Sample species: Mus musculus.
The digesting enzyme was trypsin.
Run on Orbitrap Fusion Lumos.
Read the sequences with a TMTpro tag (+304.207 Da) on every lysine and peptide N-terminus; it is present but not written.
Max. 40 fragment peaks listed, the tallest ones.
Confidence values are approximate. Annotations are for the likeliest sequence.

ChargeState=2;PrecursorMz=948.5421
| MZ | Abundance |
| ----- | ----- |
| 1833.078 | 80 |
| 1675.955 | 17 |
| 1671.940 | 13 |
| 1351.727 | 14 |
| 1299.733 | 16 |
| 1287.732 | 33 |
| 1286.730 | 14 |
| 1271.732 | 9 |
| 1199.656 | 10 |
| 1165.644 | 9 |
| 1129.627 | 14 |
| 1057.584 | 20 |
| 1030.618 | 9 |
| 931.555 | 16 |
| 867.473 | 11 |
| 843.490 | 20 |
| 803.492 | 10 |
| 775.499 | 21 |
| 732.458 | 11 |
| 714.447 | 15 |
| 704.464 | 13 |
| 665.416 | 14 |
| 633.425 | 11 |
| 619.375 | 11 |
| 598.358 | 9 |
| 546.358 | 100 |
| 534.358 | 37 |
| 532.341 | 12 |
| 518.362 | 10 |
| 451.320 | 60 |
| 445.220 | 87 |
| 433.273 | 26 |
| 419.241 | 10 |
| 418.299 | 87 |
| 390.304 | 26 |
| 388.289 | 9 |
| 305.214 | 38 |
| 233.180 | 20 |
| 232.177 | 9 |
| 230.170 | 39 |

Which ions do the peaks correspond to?
546.358: b(2)+
418.299: b(1)+
451.320: y(1)+
305.214: tag ion
534.358: y(2)-CH4SO+
390.304: a(1)+
775.499: y(5)-CH4SO+
1057.584: b(7)+
843.490: b(5)+
714.447: b(4)+
1286.730: y(10)-CH4SO+
704.464: y(4)-CH4SO+
633.425: y(3)-CH4SO+
518.362: a(2)+
1199.656: b(9)+
598.358: y(2)+

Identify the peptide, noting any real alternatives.
LQPAEVDAAVM(+15.99)K
How sure: 99%

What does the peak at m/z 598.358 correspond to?
m/z 598.358 is y(2)+: the last 2 residues (MK), charge 1+.

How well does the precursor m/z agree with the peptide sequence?
Calculated m/z: 948.5414; error: +0.7 ppm.